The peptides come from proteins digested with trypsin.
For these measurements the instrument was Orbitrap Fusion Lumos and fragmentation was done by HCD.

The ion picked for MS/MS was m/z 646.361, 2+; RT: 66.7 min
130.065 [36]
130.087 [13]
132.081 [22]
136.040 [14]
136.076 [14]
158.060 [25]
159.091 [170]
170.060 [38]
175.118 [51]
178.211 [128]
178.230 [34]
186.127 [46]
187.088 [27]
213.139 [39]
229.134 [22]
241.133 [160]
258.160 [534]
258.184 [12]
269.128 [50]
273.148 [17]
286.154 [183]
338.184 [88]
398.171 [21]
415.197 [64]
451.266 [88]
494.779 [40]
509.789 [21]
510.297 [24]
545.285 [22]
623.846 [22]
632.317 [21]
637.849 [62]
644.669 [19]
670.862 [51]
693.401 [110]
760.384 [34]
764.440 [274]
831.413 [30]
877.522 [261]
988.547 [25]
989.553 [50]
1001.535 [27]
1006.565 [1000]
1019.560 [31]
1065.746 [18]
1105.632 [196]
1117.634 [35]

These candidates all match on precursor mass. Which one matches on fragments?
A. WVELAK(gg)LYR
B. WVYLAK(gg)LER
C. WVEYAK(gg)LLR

Answer: A
Matched fragment ions of the b and y series: 10 for A, 6 for B and 6 for C.

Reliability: 0.99
Identified fragments:
imm Y	136.08
imm W	159.09
y1	175.12
a2	258.16
b2	286.15
y2	338.18
b3	415.20
y3	451.27
y7-H2O 2+	494.78
precursor-NH3 2+	637.85
y4	693.40
y5	764.44
y6	877.52
y7-H2O	988.55
y7	1006.57
y8	1105.63